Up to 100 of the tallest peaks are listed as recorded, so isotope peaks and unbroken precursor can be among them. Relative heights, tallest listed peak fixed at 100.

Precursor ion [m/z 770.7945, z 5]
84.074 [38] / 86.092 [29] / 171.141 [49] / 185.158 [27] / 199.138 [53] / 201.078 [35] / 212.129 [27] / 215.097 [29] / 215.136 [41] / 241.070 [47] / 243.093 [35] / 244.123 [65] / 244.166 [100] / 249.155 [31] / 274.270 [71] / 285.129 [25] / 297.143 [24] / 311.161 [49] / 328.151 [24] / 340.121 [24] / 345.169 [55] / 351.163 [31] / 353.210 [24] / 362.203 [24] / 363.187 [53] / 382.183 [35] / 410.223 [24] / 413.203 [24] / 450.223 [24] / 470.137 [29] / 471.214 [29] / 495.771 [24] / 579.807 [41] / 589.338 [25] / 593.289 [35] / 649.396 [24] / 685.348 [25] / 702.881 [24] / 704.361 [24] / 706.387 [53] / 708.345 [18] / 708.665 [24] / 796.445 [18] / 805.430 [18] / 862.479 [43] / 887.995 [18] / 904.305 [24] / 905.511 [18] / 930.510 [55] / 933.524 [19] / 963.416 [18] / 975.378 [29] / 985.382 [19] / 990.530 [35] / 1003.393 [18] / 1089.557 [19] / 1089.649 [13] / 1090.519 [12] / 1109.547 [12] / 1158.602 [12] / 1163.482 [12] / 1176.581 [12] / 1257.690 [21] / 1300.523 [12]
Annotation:
| m/z | ion |
|---|---|
| 244.166 | y2+ +PK |
| 593.289 | y5+ +YAD |
| 706.387 | y6+ +I |
| 805.430 | y7+ +V |
| 862.479 | y8+ +G |
| 796.445 | b7+ |
| 933.524 | b8+ +H |
| 990.530 | b9+ +G |
| 495.771 | b9++ |
| 702.881 | b13++ |
| 413.203 | y4-NH3+ |
| 1158.602 | b11-H2O+ |
| 579.807 | b11-H2O++ |
| 1257.690 | b12-H2O+ |
| 905.511 | a8+ |
Candidate: VVELAHFHGVSVEAELGTVGGQEDDVIAEGVIYADPK (60%)
Precursor neutral mass: 3848.936 Da

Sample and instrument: The specimen is from Bacillus subtilis. The sample: extract: phosphopeptide enrichment. Enzyme: trypsin. The mass spectrometer used for acquisition was TripleTOF 5600.